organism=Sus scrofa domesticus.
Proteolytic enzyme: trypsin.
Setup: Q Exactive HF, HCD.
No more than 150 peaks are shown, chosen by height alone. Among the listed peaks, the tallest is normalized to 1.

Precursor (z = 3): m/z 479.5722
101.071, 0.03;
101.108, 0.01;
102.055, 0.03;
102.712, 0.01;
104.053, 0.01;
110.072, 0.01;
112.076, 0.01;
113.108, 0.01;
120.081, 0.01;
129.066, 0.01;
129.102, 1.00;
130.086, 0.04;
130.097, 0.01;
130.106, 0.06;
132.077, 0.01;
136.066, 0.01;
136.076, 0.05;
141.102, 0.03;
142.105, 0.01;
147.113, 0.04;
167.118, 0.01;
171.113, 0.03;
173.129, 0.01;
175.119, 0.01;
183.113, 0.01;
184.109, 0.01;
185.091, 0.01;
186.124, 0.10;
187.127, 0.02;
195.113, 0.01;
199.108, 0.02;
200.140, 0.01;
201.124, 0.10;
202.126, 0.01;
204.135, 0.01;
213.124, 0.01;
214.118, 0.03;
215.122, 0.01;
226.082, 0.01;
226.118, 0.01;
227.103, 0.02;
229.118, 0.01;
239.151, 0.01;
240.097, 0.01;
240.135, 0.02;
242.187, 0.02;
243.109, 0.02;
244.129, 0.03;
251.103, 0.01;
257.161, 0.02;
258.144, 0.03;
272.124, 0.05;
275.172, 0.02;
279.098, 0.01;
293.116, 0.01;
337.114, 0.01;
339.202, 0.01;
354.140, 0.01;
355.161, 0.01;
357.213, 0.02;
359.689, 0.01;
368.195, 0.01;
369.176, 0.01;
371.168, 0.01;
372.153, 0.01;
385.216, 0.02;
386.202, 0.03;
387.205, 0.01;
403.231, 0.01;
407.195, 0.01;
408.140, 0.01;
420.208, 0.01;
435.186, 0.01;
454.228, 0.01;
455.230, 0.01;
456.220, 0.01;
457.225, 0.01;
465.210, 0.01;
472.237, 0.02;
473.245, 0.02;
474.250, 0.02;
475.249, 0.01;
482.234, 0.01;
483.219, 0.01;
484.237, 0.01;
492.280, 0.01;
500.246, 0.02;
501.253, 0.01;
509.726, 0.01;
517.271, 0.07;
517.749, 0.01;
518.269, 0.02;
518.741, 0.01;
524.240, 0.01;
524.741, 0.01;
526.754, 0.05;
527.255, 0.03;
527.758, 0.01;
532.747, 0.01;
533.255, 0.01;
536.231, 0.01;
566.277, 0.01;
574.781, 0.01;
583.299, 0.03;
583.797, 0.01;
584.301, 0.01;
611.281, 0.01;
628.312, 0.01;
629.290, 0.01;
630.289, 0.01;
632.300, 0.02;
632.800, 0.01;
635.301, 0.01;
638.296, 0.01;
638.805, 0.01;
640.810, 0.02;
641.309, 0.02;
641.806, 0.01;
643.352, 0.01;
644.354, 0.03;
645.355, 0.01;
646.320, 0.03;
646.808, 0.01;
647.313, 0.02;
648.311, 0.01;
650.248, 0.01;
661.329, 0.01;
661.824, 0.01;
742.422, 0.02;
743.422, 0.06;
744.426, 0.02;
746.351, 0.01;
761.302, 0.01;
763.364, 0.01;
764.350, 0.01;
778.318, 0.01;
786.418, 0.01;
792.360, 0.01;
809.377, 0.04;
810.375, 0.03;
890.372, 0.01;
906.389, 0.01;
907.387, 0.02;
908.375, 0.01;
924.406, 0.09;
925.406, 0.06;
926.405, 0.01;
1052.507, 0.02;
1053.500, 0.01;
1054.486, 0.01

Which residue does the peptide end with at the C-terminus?
K = lysine.

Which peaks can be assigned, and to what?
mz,ion
147.113,y1
275.172,y2
403.231,y3
517.271,y4
646.320,y5
809.377,y6
924.406,y7
1052.507,y8
526.754,y8(2+)
583.299,y9(2+)
640.810,y10(2+)
272.124,b2
517.749,b8(2+)
130.086,y1-NH3
257.161,y2-H2O
258.144,y2-NH3
386.202,y3-NH3
500.246,y4-NH3
628.312,y5-H2O
629.290,y5-NH3
792.360,y6-NH3
906.389,y7-H2O
907.387,y7-NH3
574.781,y9-NH3(2+)
632.300,y10-NH3(2+)
129.102,a1
244.129,a2
357.213,a3
201.124,int. DL-CO
229.118,int. DL
242.187,int. LK
243.109,int. NQ
251.103,int. DY-CO
279.098,int. DY
293.116,int. YE
354.140,int. ENQ-H2O
371.168,int. NQQ
372.153,int. ENQ
407.195,int. KDY
408.140,int. DYE
101.071,immonium Q
101.108,immonium K
102.055,immonium E
136.076,immonium Y
130.106,a1 isotope
202.126,int. DL-CO isotope
387.205,y3-NH3 isotope
501.253,y4-NH3 isotope
527.255,y8(2+) isotope
527.758,y8(2+) 2nd isotope
583.797,y9(2+) isotope
584.301,y9(2+) 2nd isotope
630.289,y5-NH3 isotope
632.800,y10-NH3(2+) isotope
641.309,y10(2+) isotope
641.806,y10(2+) 2nd isotope
810.375,y6 isotope
925.406,y7 isotope
926.405,y7 2nd isotope

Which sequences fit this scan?
[+57.0215]-VDLKDYENQQK [0.90]

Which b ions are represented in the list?
b2 and b8.

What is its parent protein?
Fibrinogen alpha chain (A0A8D1JIP8), residues 193 to 203 (shared; other genes: 16).

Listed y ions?
y1, y2, y3, y4, y5, y6, y7, y8, y9 and y10.